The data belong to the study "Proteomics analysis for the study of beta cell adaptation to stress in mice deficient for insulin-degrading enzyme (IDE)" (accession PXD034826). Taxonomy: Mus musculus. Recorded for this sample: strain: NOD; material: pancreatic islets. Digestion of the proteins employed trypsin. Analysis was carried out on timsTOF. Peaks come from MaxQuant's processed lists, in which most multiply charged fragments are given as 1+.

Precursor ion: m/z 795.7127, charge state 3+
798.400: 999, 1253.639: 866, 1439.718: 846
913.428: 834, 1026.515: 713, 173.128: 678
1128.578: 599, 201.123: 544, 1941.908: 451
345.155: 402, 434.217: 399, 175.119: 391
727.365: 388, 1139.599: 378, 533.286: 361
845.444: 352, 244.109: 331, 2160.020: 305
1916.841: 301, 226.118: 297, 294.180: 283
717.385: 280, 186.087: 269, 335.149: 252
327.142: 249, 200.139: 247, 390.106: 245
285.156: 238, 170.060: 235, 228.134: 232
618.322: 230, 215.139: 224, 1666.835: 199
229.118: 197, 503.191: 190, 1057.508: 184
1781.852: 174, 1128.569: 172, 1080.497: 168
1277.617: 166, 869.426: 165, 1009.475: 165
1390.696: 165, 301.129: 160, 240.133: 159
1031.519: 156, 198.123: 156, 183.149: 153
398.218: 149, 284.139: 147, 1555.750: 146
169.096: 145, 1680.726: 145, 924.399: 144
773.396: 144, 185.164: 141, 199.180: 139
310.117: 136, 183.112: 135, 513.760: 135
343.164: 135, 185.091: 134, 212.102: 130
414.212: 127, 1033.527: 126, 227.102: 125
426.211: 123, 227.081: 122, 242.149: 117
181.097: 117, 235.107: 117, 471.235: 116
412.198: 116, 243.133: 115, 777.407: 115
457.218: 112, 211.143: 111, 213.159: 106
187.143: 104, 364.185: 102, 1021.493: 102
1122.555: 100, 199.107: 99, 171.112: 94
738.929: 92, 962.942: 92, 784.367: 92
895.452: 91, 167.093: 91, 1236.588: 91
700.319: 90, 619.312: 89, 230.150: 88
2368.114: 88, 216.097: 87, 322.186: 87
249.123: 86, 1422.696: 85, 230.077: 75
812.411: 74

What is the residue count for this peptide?
19 amino acid residues.

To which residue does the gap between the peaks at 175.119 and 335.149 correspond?
Measured gap 160.030 versus residue mass 160.031: a match to cysteine (C) with carbamidomethylation.

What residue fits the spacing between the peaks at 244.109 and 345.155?
The step is 101.046; threonine (T) has residue mass 101.048 and matches it.

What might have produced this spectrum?
- WGTVC(+57.02)DNLWNLLDAH(+57.02)VVC(+57.02)R [90%]

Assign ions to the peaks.
y1 at 175.12, y2 at 335.15, y3 at 434.22, y4 at 533.29, y5 at 727.37, y5^2+ at 364.19, y6 at 798.40, y7 at 913.43, y7^2+ at 457.22, y8 at 1026.52, y8^2+ at 513.76, y9 at 1139.60, y10 at 1253.64, y11 at 1439.72, y13 at 1666.84, y15 at 1941.91, b2 at 244.11, b3 at 345.16, y10-H2O^2+ at 618.32, y11-NH3 at 1422.70, y15-NH3^2+ at 962.94, b3-H2O at 327.14, b4-H2O at 426.21, internal-TV-CO at 173.13, internal-TV-H2O at 183.11, internal-NL-CO at 200.14, internal-TV at 201.12, internal-NL at 228.13, internal-LD at 229.12, internal-DN at 230.08, internal-WN at 301.13, internal-C(+57.02)DN at 390.11, internal-NLW at 414.21, internal-C(+57.02)DNL at 503.19

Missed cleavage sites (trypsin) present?
Zero missed sites.

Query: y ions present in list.
y1, y2, y3, y4, y5, y6, y7, y8, y9, y10, y11, y13 and y15.

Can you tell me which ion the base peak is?
m/z 798.400 is labelled y6, which refers to the last 6 residues (AHVVCR), charge 1+.